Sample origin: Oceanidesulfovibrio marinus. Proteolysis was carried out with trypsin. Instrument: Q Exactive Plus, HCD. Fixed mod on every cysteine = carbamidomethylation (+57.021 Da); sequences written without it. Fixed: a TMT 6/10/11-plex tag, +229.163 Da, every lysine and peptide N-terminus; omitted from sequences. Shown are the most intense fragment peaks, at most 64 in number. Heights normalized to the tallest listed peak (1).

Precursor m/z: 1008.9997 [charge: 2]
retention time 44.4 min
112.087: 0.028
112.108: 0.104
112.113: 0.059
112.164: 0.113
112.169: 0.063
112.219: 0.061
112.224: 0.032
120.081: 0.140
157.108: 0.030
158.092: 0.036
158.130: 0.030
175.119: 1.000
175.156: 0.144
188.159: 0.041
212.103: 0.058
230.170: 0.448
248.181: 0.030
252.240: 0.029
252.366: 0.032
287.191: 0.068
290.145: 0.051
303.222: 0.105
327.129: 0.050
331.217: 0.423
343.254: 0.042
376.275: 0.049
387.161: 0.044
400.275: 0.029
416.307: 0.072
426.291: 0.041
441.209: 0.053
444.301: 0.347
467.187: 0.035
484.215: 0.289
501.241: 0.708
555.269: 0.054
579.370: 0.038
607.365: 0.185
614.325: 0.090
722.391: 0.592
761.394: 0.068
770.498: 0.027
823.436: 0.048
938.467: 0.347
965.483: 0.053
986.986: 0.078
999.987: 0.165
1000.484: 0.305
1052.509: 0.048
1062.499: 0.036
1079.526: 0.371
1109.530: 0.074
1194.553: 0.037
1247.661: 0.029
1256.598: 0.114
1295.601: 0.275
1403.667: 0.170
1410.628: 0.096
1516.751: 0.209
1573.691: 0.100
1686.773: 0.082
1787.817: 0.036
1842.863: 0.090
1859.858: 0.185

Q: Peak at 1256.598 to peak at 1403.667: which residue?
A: The two peaks differ by 147.069; this matches phenylalanine (F), residue mass 147.068.

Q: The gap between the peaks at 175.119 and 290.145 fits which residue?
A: That is a gap of 115.026, so it matches aspartate (D) (residue mass 115.027).

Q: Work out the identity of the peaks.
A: 175.119 = y1, 290.145 = y2, 501.241 = y4, 614.325 = y5, 761.394 = y6, 965.483 = y8, 1079.526 = y9, 1194.553 = y10, 1295.601 = y11, 1410.628 = y12, 1573.691 = y13, 1686.773 = y14, 331.217 = b1, 444.301 = b2, 607.365 = b3, 722.391 = b4, 823.436 = b5, 938.467 = b6, 1052.509 = b7, 1109.530 = b8, 1256.598 = b9, 1403.667 = b10, 1516.751 = b11, 1842.863 = b14, 157.108 = y1-H2O, 158.092 = y1-NH3, 387.161 = y3-NH3, 484.215 = y4-NH3, 1062.499 = y9-NH3, 426.291 = b2-H2O, 303.222 = a1, 416.307 = a2, 579.370 = a3, 999.987 = precursor-H2O++, 1000.484 = precursor-NH3++, 212.103 = internal PN, 327.129 = internal PND, 112.087 = immonium R-NH3, 120.081 = immonium F, 230.170 = intact tag

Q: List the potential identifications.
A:
1. TLYDTDNGFFIPNDR (99%)

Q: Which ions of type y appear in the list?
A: y1, y2, y4, y5, y6, y8, y9, y10, y11, y12, y13 and y14.

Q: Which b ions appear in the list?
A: b1, b2, b3, b4, b5, b6, b7, b8, b9, b10, b11 and b14.